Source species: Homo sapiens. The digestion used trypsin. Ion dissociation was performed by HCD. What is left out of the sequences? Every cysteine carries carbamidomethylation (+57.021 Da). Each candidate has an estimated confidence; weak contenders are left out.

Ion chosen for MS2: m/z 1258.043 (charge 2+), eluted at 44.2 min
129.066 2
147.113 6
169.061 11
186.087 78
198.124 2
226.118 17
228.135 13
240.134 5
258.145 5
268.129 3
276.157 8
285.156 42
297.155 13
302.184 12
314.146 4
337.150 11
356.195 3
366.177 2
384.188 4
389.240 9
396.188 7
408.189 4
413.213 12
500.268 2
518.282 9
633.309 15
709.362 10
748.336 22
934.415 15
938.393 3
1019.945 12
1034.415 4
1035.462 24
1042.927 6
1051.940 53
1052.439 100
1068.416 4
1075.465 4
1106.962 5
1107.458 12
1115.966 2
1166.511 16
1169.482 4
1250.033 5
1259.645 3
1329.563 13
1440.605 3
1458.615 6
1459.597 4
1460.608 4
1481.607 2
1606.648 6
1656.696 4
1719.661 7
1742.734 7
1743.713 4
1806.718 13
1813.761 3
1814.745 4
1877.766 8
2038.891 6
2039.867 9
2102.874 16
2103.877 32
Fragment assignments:
y(1)+: 147.113
y(2)+: 276.157
y(3)+: 389.240
y(4)+: 518.282
y(5)+: 633.309
y(6)+: 748.336
y(7)+: 934.415
y(8)+: 1035.462
y(9)+: 1166.511
y(10)+: 1329.563
y(11)+: 1458.615
y(14)+: 1806.718
y(15)+: 1877.766
y(17)+: 2102.874
y(17)++: 1051.940
y(18)++: 1115.966
b(2)+: 186.087
b(3)+: 285.156
b(4)+: 413.213
b(7)+: 709.362
y(2)-H2O+: 258.145
y(4)-H2O+: 500.268
y(11)-H2O+: 1440.605
y(15)-CH4SO+: 1813.761
y(17)-CH4SO++: 1019.945
y(17)-H2O++: 1042.927
y(18)-H2O++: 1106.962
y(18)-NH3++: 1107.458
b(2)-NH3+: 169.061
b(3)-NH3+: 268.129
b(4)-NH3+: 396.188
b(11)-NH3+: 1169.482
QP-CO internal: 198.124
QP internal: 226.118
QV internal: 228.135
PQA internal: 297.155
QVQ internal: 356.195
PQAS internal: 384.188
y(17)++ isotope: 1052.439
y(17)+ isotope: 2103.877
Top hit: GQVQPQASNM(+15.99)EYMTWDDELEK - 0.99
PTMs: oxidation on M10
Chemical formula: C106H159N27O40S2
Source protein: Cysteine-rich secretory protein LCCL domain-containing 2 (CRISPLD2, Q9H0B8)
Residues: 68-88
Protein's organism: Homo sapiens
Observed mass: 2514.071 Da
Stretches of unproven order: G1-Q2, P5-Q6, S8-M10